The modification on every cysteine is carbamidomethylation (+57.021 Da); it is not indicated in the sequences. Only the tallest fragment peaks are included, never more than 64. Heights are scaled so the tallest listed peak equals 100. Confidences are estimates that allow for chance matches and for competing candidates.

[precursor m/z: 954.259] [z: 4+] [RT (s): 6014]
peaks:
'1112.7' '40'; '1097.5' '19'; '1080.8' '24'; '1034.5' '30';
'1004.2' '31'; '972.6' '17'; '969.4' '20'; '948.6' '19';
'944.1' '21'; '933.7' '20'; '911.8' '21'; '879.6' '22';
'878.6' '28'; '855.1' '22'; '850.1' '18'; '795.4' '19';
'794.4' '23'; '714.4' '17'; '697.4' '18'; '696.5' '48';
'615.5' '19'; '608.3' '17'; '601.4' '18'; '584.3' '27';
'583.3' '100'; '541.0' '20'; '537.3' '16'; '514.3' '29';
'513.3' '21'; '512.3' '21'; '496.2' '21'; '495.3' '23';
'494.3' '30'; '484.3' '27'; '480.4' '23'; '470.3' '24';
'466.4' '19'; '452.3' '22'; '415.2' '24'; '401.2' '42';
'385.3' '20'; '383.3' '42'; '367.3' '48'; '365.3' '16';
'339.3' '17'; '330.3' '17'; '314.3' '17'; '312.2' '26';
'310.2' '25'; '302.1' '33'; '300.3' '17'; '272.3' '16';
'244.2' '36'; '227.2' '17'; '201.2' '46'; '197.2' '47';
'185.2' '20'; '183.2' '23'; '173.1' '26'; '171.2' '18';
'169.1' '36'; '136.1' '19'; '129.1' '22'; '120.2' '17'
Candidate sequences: {"VTEALSIPVIGIGAGNVTDGQILVM[Oxidation]HDAFGITGGHIPK": "90%"}
Monoisotopic mass: 3813.0135 Da
Explained intensity: 46%
Bonds covered: 11 of 37
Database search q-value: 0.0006
Observed mass: 3813.007 Da
Ions assigned: 583.3 = b6-H2O, 696.5 = b7-H2O, 201.2 = b2, 383.3 = b4-H2O, 401.2 = b4, 244.2 = y2, 302.1 = a3, 1004.2 = y19²⁺, 1034.5 = y31³⁺, 494.3 = y4, 514.3 = b5, 584.3 = b6-H2O+i, 312.2 = b3-H2O, 173.1 = a2, 183.2 = b2-H2O, 855.1 = y16²⁺, 129.1 = y1-H2O, 697.4 = b7-H2O+i, 601.4 = b6, 608.3 = y6, 120.2 = Imm-F, 339.3 = y3-H2O, 330.3 = b3, 714.4 = b7, 227.2 = y2-NH3

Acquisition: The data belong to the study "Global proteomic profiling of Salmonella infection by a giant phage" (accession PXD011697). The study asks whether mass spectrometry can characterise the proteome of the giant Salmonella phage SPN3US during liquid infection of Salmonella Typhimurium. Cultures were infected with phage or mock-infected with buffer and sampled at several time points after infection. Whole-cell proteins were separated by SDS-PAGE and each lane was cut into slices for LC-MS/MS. The digestion used trypsin. Data were collected on Orbitrap Fusion Lumos. Expect fragment mass errors of up to 0.5 m/z.